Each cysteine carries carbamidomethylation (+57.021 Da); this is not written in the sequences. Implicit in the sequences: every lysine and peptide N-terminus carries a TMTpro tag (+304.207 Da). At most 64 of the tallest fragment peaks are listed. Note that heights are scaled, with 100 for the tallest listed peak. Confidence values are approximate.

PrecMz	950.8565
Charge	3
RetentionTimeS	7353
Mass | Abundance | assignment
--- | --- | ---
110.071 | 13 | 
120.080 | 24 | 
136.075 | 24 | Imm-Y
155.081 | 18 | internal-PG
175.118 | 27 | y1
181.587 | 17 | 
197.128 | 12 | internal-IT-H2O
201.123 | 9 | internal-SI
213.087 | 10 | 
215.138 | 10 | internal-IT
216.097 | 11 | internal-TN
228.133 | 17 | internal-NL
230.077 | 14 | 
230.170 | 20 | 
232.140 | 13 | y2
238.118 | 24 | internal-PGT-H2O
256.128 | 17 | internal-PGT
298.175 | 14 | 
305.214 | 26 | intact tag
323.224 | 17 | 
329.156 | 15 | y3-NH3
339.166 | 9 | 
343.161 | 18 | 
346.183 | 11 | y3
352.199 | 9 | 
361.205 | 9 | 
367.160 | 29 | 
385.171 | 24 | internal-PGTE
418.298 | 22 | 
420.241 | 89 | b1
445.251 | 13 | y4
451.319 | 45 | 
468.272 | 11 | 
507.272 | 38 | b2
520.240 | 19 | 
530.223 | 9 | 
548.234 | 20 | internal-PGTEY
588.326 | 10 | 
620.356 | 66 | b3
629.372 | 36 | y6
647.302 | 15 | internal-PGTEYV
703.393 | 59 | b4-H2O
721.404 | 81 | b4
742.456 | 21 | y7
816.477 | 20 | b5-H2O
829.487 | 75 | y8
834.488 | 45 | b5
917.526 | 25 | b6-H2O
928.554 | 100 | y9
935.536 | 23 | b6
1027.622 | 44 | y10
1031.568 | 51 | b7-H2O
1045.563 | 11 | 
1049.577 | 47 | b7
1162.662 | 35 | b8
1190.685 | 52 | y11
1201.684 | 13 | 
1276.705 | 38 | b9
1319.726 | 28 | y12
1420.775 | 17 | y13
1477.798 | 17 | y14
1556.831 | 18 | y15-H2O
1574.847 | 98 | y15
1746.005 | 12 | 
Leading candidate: N(+0.98)SITLTNLNPGTEYVVSIIAVNGR
Chance of being right: 99%
Other candidates: nothing close
Chemical formula: C119[13C]7H209N31[15N]2O41; Monoisotopic mass: 2849.5459 Da; Cleavages seen: 22 of 23; Organism: Mus musculus; Order not shown by the fragments: I19-A20

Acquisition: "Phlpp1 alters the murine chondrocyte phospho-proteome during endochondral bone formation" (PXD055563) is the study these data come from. Species sampled: Mus musculus. Conditions of this sample: material: chondrocytes; extract: total protein (unenriched); fraction: 10. Proteolytic enzyme: trypsin. Spectrometer: Orbitrap Fusion Lumos.